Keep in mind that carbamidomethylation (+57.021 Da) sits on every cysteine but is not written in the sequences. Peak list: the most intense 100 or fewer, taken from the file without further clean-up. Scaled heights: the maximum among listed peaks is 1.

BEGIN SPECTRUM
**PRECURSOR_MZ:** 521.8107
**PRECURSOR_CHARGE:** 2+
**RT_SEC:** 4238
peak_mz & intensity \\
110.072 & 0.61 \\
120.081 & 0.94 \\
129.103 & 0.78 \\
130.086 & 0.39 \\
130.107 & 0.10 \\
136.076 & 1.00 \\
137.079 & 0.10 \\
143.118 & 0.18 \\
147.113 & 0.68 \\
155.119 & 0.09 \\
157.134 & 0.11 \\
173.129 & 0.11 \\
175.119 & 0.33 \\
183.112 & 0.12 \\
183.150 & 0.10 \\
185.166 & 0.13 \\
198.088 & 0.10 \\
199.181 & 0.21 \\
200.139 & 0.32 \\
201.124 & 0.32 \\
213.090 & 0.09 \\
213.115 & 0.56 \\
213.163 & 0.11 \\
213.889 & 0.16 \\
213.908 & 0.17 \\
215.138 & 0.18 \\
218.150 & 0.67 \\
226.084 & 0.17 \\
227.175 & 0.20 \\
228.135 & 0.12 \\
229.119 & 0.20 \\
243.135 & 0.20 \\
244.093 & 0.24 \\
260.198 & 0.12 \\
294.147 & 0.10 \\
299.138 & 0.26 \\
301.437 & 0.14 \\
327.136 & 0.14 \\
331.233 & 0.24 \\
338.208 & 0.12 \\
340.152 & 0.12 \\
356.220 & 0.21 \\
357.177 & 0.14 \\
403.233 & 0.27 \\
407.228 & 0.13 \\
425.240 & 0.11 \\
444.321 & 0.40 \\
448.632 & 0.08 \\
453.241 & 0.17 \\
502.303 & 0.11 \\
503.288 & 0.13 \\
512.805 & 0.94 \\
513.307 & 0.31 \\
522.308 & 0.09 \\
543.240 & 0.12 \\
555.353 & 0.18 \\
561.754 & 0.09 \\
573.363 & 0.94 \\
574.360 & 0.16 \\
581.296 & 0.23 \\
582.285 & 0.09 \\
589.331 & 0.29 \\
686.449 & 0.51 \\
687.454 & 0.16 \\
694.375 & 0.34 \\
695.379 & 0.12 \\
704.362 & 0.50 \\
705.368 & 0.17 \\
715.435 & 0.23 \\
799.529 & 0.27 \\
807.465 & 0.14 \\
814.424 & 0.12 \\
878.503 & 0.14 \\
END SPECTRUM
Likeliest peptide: QDLIELLAK - 99%
Modified residues: none | Theoretical neutral mass: 1041.6070 Da | Mass error: -0.2 ppm | Intensity explained: 55% | Bonds covered: 7 of 8 | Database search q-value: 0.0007 | Protein: Protein furry homolog-like isoform X1 (fryl, A0AC58I3F5) | Taxon: Danio rerio | Order taken from the database: Q1-D2
Ion assignments:
- 573.363: y5
- 512.805: precursor-18(2+)
- 129.103: y1-18
- 147.113: y1
- 218.150: y2
- 686.449: y6
- 444.321: y4
- 130.086: y1-17
- 694.375: b6-18
- 200.139: y2-18
- 201.124: y2-17
- 513.307: precursor-18(2+) M+1
- 799.529: y7
- 331.233: y3
- 244.093: b2
- 581.296: b5-18
- 356.220: int LIE
- 199.181: int LI-28
- 227.175: int LI
- 243.135: int IE
- 229.119: int DL
- 555.353: y5-18
- 215.138: int IE-28
- 226.084: b2-18
- 453.241: b4-17
- 687.454: y6 M+1
- 357.177: b3
- 807.465: b7-18
- 878.503: b8-18
- 695.379: b6-18 M+1
- 338.208: int LIE-18
- 340.152: b3-17
- 130.107: y1-18 M+1

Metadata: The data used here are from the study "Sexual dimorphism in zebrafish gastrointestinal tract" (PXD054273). The material is from Danio rerio. Sample conditions: material: gastrointestinal tract. Digestion: trypsin. Spectra were recorded on Q Exactive HF using HCD fragmentation.